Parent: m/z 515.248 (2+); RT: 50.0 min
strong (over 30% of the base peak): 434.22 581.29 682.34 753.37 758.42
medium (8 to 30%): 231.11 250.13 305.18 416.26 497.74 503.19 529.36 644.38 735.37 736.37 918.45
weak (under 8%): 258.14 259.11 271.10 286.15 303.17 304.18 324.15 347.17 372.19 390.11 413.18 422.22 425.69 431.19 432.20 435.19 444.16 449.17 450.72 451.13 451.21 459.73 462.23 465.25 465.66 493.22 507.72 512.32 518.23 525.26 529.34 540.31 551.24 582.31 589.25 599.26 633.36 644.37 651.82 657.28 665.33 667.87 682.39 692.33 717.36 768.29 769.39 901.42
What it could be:
#1 EFATFESAK | confident, 99%
Molecular formula: C47H68N10O16; Protein match: Meiotically up-regulated gene 61 protein (mug61, O13712); Location: 598-606; Taxon: Schizosaccharomyces pombe
Labelled peaks: y3 305.18, y4 434.22, y5 581.29, y6 682.34, y7 753.37, y8^2+ 450.72, y7-18 735.37, b2-18 259.11, b4-18 431.19, int. FESA 435.19

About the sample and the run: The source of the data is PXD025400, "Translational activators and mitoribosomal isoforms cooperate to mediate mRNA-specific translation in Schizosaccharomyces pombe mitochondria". The specimen is from Schizosaccharomyces pombe 927. Conditions of this sample: material: mitochondria; extract: anti-cMyc immunoprecipitate. Digestion: trypsin. Acquisition was done on timsTOF Pro.